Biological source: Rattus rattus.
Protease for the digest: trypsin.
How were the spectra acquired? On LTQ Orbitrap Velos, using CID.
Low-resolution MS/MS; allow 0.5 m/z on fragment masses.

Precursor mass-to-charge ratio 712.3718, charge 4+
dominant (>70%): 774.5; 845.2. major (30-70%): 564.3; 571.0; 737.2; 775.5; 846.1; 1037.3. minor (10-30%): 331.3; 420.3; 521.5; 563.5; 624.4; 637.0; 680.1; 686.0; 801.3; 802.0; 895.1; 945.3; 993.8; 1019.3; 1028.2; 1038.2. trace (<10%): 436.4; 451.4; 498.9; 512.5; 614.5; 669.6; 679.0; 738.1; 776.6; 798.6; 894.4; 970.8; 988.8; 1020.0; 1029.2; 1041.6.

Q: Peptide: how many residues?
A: It contains 20 residues.

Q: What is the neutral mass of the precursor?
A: From (m/z − 1.00728) × 4 we get 2845.458 Da.

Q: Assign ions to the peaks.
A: 498.9 is y(5)++, 563.5 is y(6)++ +E, 637.0 is y(7)++ +F, 737.2 is y(9)++ +AE, 801.3 is y(10)++ +E, 845.2 is y(11)++ +S, 894.4 is y(12)++ +V, 945.3 is y(13)++ +T, 988.8 is y(14)++ +S, 1037.3 is y(15)++ +P, 420.3 is b(1) +[iTRAQ8plex]-D, 564.3 is b(3) +SG, 774.5 is b(5) +PL, 1028.2 is y(15)-H2O++, 1041.6 is b(8)-H2O, 614.5 is b(10)-H2O++, 679.0 is b(11)-H2O++, 775.5 is b(5) isotope

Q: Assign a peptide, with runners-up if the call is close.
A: {"[iTRAQ8plex]-DSGPLPSTVSEAEFEEIM[Oxidation]K[iTRAQ8plex]R": "firm"}

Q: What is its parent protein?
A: Cleavage and polyadenylation specificity factor subunit 7 (Cpsf7, Q5XI29, Rattus norvegicus), residues 315 to 334 (other genes whose proteins hold it: 1).

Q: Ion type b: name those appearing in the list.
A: b1, b3 and b5.

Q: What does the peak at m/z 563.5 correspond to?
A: m/z 563.5 represents y(6)++, namely the last 6 residues (EEIMKR), charge 2+.